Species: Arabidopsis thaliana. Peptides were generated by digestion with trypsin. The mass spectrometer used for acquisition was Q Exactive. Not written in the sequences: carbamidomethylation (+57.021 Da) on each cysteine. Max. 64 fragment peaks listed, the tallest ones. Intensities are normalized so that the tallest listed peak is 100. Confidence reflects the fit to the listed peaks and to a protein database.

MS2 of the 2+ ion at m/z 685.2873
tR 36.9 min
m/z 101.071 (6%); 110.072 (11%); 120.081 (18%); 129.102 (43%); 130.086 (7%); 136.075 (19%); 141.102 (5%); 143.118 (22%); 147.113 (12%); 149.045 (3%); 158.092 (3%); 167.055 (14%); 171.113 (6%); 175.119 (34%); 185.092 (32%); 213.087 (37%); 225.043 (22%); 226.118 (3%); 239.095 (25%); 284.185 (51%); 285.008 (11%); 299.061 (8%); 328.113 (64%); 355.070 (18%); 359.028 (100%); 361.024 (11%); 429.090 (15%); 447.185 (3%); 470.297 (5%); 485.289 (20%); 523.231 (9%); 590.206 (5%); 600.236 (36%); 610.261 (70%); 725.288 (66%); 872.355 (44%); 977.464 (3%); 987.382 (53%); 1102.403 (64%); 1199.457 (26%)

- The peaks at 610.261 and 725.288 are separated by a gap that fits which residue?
  Subtraction gives 115.027, which matches the residue mass of aspartate (D) (115.027).

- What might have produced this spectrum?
  VAPDDFDSSCTR
Reliability: 99%
Could also be: none found

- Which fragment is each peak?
  y5 = 610.261, y6 = 725.288, y9 = 1102.403, internal PDD = 328.113, y8 = 987.382, y7 = 872.355, internal PD = 213.087, y10^2+ = 600.236, y1 = 175.119, internal PD-CO = 185.092, y10 = 1199.457, a2 = 143.118, Imm-F = 120.081, y4 = 523.231, b2 = 171.113, internal PDDFD = 590.206, y1-NH3 = 158.092

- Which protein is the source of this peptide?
  Tetratricopeptide repeat (TPR)-like superfamily protein (TRAPPC12, O65669), residues 415 to 426 (shared; other genes: 5).

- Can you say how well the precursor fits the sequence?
  The m/z should be 685.2881 in theory, so the error is -1.1 ppm.